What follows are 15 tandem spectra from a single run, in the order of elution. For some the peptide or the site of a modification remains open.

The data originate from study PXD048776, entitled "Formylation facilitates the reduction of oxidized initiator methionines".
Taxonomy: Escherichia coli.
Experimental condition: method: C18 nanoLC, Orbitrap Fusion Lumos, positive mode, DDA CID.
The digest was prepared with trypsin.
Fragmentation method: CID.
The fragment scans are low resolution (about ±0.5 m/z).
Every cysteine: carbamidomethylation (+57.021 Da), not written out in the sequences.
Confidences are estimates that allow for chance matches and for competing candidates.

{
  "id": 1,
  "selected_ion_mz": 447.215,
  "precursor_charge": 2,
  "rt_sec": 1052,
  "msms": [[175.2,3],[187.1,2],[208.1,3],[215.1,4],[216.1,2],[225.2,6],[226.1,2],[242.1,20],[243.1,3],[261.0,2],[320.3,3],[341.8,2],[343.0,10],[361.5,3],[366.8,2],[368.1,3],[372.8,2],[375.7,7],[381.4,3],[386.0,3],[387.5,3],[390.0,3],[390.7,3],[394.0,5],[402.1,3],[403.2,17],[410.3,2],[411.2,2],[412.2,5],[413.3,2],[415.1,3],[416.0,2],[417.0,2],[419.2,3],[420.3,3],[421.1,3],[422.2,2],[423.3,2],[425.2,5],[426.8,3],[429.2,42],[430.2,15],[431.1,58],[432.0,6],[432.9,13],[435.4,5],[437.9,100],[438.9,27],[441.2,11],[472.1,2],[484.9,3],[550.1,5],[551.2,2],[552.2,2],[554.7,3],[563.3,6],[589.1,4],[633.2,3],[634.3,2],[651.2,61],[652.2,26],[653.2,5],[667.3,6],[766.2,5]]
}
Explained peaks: 261.0 = y2, 550.1 = y4, 651.2 = y5, 242.1 = b2, 343.0 = b3, 472.1 = b4, 403.2 = y3-H2O, 633.2 = y5-H2O, 225.2 = b2-NH3, 437.9 = parent-H2O 2+, 551.2 = y4 isotope, 652.2 = y5 isotope
Interpretation: LQTECNK as its M+1 isotope (prob. 98%)
Explained intensity: 45%; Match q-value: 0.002; Protein's organism: Escherichia coli; Residues the ladder does not order: L1-Q2, N6-K7

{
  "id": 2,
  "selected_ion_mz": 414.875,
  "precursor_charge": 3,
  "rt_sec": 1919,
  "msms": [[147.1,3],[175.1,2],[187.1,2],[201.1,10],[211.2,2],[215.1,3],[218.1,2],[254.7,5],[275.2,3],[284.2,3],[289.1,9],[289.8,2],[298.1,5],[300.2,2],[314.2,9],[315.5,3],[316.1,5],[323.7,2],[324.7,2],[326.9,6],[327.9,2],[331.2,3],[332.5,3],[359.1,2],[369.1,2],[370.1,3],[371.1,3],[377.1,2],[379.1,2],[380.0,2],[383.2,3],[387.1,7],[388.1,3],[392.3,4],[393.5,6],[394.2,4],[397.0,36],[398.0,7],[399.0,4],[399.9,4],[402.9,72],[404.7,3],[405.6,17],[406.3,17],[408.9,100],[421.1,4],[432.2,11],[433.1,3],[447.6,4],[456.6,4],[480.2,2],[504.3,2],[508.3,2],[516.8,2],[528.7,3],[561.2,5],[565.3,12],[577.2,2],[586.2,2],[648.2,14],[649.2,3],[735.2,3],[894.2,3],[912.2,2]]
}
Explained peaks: 147.1 = y1, 218.1 = y2, 331.2 = y3, 432.2 = y4, 561.2 = y5, 648.2 = y6, 735.2 = y7, 421.1 = b3, 298.1 = b5 2+, 406.3 = b7 2+, 912.2 = b8, 456.6 = b8 2+, 201.1 = y2-NH3, 314.2 = y3-NH3, 289.1 = b5-H2O 2+, 397.0 = b7-H2O 2+, 402.9 = b3-H2O or y8-H2O 2+, 408.9 = parent-H2O 3+, 433.1 = y4 isotope, 649.2 = y6 isotope
Interpretation: [+26.0157]-AWHSSSETIAK (prob. 80%); else something unlisted (prob. 20%)

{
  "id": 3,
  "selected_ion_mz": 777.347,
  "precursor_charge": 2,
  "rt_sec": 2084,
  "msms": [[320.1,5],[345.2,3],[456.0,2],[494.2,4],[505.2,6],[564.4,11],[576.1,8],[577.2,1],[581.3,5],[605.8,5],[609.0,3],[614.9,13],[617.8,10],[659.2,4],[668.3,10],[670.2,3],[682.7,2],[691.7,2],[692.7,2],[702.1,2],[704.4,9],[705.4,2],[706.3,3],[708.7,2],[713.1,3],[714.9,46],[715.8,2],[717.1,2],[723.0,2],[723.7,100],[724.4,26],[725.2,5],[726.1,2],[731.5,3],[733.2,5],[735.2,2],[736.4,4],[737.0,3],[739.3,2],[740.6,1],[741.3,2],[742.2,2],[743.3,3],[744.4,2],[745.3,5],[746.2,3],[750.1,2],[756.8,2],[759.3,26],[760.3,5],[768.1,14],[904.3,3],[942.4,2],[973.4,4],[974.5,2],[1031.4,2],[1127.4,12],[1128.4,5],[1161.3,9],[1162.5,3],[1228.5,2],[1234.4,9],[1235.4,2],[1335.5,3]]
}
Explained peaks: 345.2 = y3, 505.2 = y4, 576.1 = y5, 704.4 = y6, 904.3 = y8, 1234.4 = y11, 617.8 = y11 2+, 1335.5 = y12, 668.3 = y12 2+, 320.1 = b3, 733.2 = b7-H2O, 768.1 = parent-H2O 2+, 577.2 = y5 isotope, 705.4 = y6 isotope, 1235.4 = y11 isotope
Interpretation: AM[+15.9949]TP[+15.9949]GCTVQACGLR (prob. 70%); else something unlisted (prob. 30%)

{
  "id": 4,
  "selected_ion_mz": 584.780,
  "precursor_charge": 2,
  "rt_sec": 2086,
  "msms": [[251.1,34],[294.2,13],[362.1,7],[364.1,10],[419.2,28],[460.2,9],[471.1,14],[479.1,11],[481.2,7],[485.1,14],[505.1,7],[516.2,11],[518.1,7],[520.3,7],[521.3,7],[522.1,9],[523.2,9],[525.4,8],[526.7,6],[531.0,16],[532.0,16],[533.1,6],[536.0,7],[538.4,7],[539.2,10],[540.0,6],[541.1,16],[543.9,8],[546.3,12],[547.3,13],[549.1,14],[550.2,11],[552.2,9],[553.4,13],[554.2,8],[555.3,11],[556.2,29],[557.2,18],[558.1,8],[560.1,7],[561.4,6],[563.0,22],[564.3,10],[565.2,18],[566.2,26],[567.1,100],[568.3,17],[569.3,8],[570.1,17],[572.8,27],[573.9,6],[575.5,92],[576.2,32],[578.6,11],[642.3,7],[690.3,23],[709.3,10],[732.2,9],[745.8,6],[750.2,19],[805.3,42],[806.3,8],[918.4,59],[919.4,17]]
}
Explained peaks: 362.1 = y4, 419.2 = y5, 690.3 = y8, 805.3 = y9, 918.4 = y10, 251.1 = b2, 364.1 = b3, 479.1 = b4, 750.2 = b7, 732.2 = b7-H2O, 552.2 = a5, 575.5 = parent-H2O 2+, 806.3 = y9 isotope, 919.4 = y10 isotope
Interpretation: SM[+31.9898]IDTGIGGTGK (prob. 85%); else something unlisted (prob. 15%)
Explained intensity: 35%; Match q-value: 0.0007; Protein's organism: Escherichia coli; Residues the ladder does not order: S1-M2, T5-I7, G9-K12

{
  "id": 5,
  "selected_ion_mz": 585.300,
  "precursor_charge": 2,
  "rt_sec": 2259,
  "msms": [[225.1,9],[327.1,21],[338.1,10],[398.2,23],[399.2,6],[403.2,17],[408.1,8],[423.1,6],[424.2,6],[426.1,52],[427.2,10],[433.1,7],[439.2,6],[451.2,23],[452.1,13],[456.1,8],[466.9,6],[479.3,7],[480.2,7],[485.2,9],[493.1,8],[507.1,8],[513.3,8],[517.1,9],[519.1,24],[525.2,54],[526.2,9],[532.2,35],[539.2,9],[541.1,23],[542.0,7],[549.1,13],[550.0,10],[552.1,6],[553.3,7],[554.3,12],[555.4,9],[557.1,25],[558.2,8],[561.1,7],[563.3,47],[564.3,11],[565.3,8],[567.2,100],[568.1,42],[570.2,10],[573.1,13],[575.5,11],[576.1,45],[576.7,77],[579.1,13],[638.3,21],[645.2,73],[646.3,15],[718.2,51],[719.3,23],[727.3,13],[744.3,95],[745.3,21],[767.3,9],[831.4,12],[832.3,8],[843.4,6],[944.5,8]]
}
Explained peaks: 403.2 = y4, 532.2 = y5, 645.2 = y6, 744.3 = y7, 843.4 = y8, 479.3 = y9 2+, 327.1 = b3, 426.1 = b4, 525.2 = b5, 638.3 = b6, 767.3 = b7, 727.3 = y7-NH3, 408.1 = b4-H2O, 507.1 = b5-H2O, 398.2 = a4, 576.1 = parent-H2O 2+, 427.2 = b4 isotope, 526.2 = b5 isotope, 646.3 = y6 isotope, 745.3 = y7 isotope
Interpretation: [+26.0157]-ADNVVLENGGR (prob. 80%); else something unlisted (prob. 20%)

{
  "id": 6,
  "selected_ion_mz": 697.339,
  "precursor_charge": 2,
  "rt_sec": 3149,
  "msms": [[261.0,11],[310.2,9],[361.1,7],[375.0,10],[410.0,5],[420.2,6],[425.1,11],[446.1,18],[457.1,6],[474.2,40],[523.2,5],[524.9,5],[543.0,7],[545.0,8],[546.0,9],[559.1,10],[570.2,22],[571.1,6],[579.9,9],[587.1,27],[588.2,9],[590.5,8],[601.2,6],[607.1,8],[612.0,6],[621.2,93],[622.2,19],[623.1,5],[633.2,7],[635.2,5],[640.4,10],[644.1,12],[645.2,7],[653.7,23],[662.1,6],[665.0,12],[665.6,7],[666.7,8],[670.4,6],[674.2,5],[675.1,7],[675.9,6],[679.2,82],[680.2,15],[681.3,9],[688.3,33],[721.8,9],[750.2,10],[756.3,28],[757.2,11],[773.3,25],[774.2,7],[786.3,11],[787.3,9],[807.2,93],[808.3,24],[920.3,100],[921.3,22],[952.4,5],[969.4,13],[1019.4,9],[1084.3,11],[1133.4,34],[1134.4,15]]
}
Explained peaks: 310.2 = y2, 425.1 = y3, 621.2 = y5, 750.2 = y6, 807.2 = y7, 920.3 = y8, 1019.4 = y9, 1133.4 = y10, 261.0 = b2, 375.0 = b3, 474.2 = b4, 587.1 = b5, 644.1 = b6, 773.3 = b7, 969.4 = b9, 1084.3 = b10, 457.1 = b4-NH3, 570.2 = b5-NH3, 756.3 = b7-NH3, 952.4 = b9-NH3, 446.1 = a4, 559.1 = a5, 688.3 = parent-H2O 2+, 571.1 = b5-NH3 isotope, 588.2 = b5 isotope, 622.2 = y5 isotope, 645.2 = b6 isotope, 757.2 = b7-NH3 isotope, 774.2 = b7 isotope, 808.3 = y7 isotope, 921.3 = y8 isotope, 1134.4 = y10 isotope
Interpretation: IM[+15.9949]NVLGEPVDM[+31.9898]K (prob. 90%)
Explained intensity: 70%; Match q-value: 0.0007; Protein's organism: Escherichia coli; Residues the ladder does not order: I1-M2, P8-V9, M11-K12

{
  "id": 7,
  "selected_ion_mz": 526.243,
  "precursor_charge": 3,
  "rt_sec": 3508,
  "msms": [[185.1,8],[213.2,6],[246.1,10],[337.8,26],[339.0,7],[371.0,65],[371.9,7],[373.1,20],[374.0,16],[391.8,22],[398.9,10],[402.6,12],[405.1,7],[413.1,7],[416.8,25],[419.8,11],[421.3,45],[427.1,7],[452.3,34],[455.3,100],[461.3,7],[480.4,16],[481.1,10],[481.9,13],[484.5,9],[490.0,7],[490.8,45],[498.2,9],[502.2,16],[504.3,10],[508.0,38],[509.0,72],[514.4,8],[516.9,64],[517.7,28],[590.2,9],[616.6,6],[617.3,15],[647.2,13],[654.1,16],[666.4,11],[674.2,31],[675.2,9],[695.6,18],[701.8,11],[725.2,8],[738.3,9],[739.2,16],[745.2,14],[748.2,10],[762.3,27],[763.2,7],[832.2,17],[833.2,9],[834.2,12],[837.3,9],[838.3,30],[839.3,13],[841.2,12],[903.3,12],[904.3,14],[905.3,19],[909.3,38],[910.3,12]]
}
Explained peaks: 246.1 = y2, 502.2 = y4, 617.3 = y5, 674.2 = y6, 745.2 = y7, 373.1 = y7 2+, 832.2 = b7, 416.8 = b7 2+, 903.3 = b8, 452.3 = b8 2+, 666.4 = b12 2+, 701.8 = b13 2+, 675.2 = y6 isotope, 833.2 = b7 isotope
Interpretation: IGDLCW[+15.9949]AAGDQQAR (prob. 40%); else something unlisted (prob. 60%)

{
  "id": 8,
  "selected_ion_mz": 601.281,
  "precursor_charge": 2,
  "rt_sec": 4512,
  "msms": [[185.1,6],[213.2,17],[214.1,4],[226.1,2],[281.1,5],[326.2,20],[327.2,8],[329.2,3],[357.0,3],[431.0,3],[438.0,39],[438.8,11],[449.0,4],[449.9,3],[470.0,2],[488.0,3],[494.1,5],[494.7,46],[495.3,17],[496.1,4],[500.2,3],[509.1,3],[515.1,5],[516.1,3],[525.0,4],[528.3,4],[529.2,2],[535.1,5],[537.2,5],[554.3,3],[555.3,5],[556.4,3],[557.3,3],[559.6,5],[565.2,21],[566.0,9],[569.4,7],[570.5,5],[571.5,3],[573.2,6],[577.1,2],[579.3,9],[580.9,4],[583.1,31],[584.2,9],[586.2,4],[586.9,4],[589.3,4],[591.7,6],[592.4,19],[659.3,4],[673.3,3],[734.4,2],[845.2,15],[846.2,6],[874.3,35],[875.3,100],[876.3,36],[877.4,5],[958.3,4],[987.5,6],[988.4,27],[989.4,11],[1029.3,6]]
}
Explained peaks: 659.3 = y5, 845.2 = y6, 958.3 = y7, 1029.3 = y8, 226.1 = b3-H2O, 329.2 = a4, 592.4 = parent-H2O 2+, 846.2 = y6 isotope
Interpretation: ATAIWM[+31.9898]SFDK (prob. 40%); else something unlisted (prob. 60%)

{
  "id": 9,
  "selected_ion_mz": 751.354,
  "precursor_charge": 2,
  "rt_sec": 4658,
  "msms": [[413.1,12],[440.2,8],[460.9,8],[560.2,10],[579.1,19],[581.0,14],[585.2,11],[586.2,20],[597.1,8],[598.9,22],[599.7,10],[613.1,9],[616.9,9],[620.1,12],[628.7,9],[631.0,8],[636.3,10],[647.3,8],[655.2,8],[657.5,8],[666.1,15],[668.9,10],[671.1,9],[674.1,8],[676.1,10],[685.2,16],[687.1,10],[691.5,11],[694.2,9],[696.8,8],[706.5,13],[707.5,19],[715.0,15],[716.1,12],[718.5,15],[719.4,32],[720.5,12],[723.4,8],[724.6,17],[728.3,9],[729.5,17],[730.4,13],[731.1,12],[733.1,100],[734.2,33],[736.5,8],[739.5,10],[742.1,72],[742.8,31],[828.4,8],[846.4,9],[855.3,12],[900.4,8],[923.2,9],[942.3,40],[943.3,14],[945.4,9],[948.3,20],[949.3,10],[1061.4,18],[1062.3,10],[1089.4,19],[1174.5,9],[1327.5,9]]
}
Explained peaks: 579.1 = y4, 855.3 = y6, 942.3 = y7, 1089.4 = y8, 666.1 = y10 2+, 413.1 = b4, 560.2 = b5, 647.3 = b6, 923.2 = b8, 1327.5 = b11, 943.3 = y7 isotope
Interpretation: AVELFSLM[+31.9898]M[+15.9949]QER (prob. 90%)
Explained intensity: 17%; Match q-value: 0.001; Protein's organism: Escherichia coli; Residues the ladder does not order: A1-V2, E3-L4, L7-M8, M9-E11

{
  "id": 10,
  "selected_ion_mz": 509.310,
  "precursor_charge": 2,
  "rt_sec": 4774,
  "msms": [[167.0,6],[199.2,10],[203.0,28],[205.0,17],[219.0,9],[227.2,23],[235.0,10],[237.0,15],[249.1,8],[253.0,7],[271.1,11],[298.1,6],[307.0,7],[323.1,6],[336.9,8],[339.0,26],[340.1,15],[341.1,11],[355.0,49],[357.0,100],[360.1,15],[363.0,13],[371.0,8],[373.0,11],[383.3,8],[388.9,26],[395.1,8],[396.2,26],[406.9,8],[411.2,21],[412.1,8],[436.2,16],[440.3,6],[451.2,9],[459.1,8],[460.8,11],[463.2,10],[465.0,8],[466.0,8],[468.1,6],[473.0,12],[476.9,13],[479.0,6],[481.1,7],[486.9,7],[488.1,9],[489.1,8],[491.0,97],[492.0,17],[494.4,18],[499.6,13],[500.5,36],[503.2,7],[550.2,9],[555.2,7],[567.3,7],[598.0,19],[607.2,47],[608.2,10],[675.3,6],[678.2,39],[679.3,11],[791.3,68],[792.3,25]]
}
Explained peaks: 451.2 = y3, 550.2 = y4, 607.2 = y5, 678.2 = y6, 791.3 = y7, 396.2 = y7 2+, 227.2 = b2, 340.1 = b3, 411.2 = b4, 468.1 = b5, 567.3 = b6, 323.1 = b3-NH3, 383.3 = a4, 440.3 = a5, 500.5 = parent-H2O 2+, 412.1 = b4 isotope, 608.2 = y5 isotope, 679.3 = y6 isotope, 792.3 = y7 isotope
Interpretation: LLLAGVM[+31.9898]LR (prob. 90%)
Explained intensity: 34%; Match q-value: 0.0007; Protein's organism: Escherichia coli; Residues the ladder does not order: M7-R9

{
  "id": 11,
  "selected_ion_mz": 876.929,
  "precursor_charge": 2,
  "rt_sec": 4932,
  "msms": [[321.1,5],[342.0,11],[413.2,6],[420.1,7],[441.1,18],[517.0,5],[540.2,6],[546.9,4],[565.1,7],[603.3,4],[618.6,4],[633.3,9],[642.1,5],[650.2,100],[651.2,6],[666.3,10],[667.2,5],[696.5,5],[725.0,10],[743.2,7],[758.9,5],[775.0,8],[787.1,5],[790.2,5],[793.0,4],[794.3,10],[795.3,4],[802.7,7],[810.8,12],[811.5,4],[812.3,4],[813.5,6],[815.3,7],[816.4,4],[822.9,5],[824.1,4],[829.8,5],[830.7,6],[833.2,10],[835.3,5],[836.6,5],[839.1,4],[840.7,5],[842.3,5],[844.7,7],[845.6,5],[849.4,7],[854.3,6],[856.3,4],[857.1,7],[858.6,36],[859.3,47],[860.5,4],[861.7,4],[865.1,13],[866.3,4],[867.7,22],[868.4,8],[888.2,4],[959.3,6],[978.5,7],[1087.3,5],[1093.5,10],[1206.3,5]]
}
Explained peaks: 565.1 = y4, 666.3 = y5, 794.3 = y6, 865.1 = y7, 978.5 = y8, 1093.5 = y9, 775.0 = b7, 888.2 = b8, 959.3 = b9, 1087.3 = b10, 810.8 = y13-H2O 2+, 642.1 = b6-H2O, 867.7 = parent-H2O 2+, 667.2 = y5 isotope, 795.3 = y6 isotope
Interpretation: GGW[+15.9949]TELDLAQTNYLR (prob. 45%); else something unlisted (prob. 55%)

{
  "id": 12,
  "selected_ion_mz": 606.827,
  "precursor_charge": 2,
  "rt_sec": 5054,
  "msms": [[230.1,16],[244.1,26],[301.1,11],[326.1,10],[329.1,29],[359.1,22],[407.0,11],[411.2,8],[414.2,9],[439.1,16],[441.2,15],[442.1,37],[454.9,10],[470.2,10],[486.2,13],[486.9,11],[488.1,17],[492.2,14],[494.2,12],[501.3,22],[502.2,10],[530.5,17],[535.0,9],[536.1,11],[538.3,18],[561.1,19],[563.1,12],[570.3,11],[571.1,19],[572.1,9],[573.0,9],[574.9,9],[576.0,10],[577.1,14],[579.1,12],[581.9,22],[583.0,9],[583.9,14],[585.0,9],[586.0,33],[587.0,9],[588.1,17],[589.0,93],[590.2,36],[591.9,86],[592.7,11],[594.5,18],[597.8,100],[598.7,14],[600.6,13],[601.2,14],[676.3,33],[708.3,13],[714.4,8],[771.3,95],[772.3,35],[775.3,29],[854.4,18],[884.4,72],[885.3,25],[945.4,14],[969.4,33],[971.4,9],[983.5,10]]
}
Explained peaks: 244.1 = y2, 359.1 = y3, 488.1 = y4, 601.2 = y5, 714.4 = y6, 771.3 = y7, 884.4 = y8, 983.5 = y9, 492.2 = y9 2+, 230.1 = b2, 329.1 = b3, 442.1 = b4, 854.4 = b8, 969.4 = b9, 708.3 = b7-NH3, 301.1 = a3, 414.2 = a4, 597.8 = parent-H2O 2+, 772.3 = y7 isotope, 885.3 = y8 isotope
Interpretation: N[+0.9840]NVIGLLEDPK (prob. 55%); else NN[+0.9840]VIGLLEDPK (prob. 45%)
The fragments leave the site open.
Protein's organism: Escherichia coli

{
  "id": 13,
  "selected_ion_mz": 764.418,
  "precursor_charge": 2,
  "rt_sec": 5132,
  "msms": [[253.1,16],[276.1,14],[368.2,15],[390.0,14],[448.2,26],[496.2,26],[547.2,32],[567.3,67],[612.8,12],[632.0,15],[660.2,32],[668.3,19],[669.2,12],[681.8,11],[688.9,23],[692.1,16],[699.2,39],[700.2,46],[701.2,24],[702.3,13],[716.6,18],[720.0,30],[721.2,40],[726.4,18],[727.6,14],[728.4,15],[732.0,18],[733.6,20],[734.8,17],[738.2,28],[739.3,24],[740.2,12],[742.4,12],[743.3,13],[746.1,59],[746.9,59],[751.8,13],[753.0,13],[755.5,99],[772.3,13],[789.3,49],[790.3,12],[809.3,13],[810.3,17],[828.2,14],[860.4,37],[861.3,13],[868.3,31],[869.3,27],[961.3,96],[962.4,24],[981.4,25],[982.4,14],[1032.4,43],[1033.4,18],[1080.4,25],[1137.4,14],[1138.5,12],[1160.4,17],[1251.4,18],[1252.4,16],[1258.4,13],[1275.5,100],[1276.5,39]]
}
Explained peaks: 448.2 = y4, 547.2 = y5, 660.2 = y6, 789.3 = y7, 860.4 = y8, 961.3 = y9, 1032.4 = y10, 1160.4 = y11, 1275.5 = y12, 253.1 = b2, 368.2 = b3, 496.2 = b4, 567.3 = b5, 668.3 = b6, 868.3 = b8, 981.4 = b9, 1080.4 = b10, 772.3 = y7-NH3, 755.5 = parent-H2O 2+, 790.3 = y7 isotope, 861.3 = y8 isotope, 962.4 = y9 isotope, 982.4 = b9 isotope, 1033.4 = y10 isotope, 1276.5 = y12 isotope
Interpretation: [+26.0157]-LIDQATAEIVETAK (prob. 80%); else something unlisted (prob. 20%)

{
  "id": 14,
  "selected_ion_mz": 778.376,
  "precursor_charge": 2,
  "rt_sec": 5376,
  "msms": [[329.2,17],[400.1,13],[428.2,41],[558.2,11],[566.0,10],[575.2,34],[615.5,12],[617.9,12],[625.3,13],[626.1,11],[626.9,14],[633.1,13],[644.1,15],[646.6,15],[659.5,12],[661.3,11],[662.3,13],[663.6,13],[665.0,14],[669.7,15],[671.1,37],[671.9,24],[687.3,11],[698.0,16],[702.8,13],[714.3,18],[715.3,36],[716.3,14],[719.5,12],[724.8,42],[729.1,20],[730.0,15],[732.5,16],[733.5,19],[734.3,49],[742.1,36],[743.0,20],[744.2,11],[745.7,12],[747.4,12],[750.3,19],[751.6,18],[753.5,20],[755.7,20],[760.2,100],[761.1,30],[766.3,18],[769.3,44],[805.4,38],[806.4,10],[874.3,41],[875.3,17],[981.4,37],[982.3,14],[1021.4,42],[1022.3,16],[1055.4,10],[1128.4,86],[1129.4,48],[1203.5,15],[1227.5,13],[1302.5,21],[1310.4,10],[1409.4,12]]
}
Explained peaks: 750.3 = y6, 981.4 = y8, 1128.4 = y9, 1227.5 = y10, 671.1 = y11 2+, 329.2 = b3, 428.2 = b4, 575.2 = b5, 1310.4 = b11, 558.2 = b5-NH3, 400.1 = a4, 769.3 = parent-H2O 2+, 982.3 = y8 isotope, 1129.4 = y9 isotope
Interpretation: DVNVFCAP[+15.9949]YDLVK (prob. 70%); else something unlisted (prob. 30%)

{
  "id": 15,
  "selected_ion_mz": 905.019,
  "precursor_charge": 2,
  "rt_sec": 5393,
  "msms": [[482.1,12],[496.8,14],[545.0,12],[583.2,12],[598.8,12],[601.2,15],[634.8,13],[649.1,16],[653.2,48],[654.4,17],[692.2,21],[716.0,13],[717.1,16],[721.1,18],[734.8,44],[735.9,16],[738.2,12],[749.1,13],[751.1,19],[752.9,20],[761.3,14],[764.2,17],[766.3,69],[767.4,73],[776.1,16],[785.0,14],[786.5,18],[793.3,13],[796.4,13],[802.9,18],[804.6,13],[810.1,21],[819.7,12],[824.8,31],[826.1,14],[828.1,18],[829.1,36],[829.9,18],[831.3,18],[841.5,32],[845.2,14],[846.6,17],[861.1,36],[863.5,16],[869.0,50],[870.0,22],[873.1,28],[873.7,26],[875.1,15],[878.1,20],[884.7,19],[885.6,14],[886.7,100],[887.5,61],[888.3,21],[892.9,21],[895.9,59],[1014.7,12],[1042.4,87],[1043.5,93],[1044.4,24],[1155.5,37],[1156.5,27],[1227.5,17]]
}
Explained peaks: 717.1 = y6, 1042.4 = y9, 1155.5 = y10, 869.0 = y17 2+, 653.2 = b8, 766.3 = b9, 863.5 = b10, 654.4 = b8 isotope, 1156.5 = y10 isotope
Interpretation: AVLLGGAAIPVELTEQAR as its M+1 isotope (prob. 45%); else something unlisted (prob. 55%)